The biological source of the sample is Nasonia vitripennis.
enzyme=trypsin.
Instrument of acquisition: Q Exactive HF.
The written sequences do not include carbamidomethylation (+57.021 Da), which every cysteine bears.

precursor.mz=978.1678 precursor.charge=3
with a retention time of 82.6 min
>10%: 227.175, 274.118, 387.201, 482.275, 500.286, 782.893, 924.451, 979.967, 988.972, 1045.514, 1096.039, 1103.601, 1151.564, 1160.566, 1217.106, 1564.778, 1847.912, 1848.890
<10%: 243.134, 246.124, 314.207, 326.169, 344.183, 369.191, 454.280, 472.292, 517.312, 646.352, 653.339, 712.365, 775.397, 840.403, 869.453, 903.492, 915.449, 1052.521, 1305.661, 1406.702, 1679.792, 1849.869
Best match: LLSWIETLEPADGTTSDSLKEELTQR 99%
Modified residues: none; Molecular formula: C127H206N32O47; Theoretical neutral mass: 2931.4713 Da; Mass error: +3.5 ppm; Explained intensity: 89%; Bonds covered: 17 of 25; Order not fixed by the main ion series: P10-A11, G13-T14, S16-D17, S18-L19, L23-R26
Annotated peaks:
y(4)	517.312
y(5)	646.352
y(6)	775.397
y(7)	903.492
y(9)	1103.601
y(11)	1305.661
y(11)^2	653.339
y(12)	1406.702
y(14)	1564.778
y(14)^2	782.893
y(15)	1679.792
y(15)^2	840.403
y(17)	1847.912
y(17)^2	924.451
y(18)^2	988.972
y(19)^2	1045.514
y(20)^2	1096.039
y(21)^2	1160.566
y(22)^2	1217.106
b(2)	227.175
b(3)	314.207
b(4)	500.286
y(3)-NH3	387.201
y(17)-H2O^2	915.449
y(18)-H2O^2	979.967
y(21)-H2O^2	1151.564
b(4)-H2O	482.275
a(4)	472.292
IE internal	243.134
SW-CO internal	246.124
SW internal	274.118
IET-H2O internal	326.169
IET internal	344.183